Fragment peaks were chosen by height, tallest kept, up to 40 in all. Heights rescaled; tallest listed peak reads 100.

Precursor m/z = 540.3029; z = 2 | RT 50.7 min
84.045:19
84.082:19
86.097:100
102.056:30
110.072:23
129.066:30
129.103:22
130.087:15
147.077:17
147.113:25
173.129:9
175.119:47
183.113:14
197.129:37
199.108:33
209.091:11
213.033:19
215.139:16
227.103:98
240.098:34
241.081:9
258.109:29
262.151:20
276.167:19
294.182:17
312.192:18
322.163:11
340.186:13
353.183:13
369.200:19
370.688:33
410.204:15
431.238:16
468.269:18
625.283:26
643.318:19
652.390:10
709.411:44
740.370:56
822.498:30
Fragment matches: 175.119 (y1), 369.200 (y3), 468.269 (y4), 652.390 (y6), 709.411 (y7), 822.498 (y8), 258.109 (b2), 240.098 (b2-H2O), 241.081 (b2-NH3), 353.183 (b3-H2O), 410.204 (b4-H2O), 102.056 (a1), 84.045 (Imm-E-H2O), 86.097 (Imm-L/I), 110.072 (Imm-H)
Candidate peptides:
1. EQLGLAVGHR: 0.99
Modified residues: none
Calculated mass: 1078.5883 Da
Error: +2.7 ppm
Cleavages seen: 6 of 9
Source protein: Putative H/ACA ribonucleoprotein complex subunit 2-like protein (Y48A6B.3, Q9XXD4)
Protein positions: 121-130
Organism: Caenorhabditis elegans

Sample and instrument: Organisms in this study: Caenorhabditis elegans and Homo sapiens. Cleavage enzyme: trypsin. The instrument was Q Exactive HF, and the fragmentation method was HCD.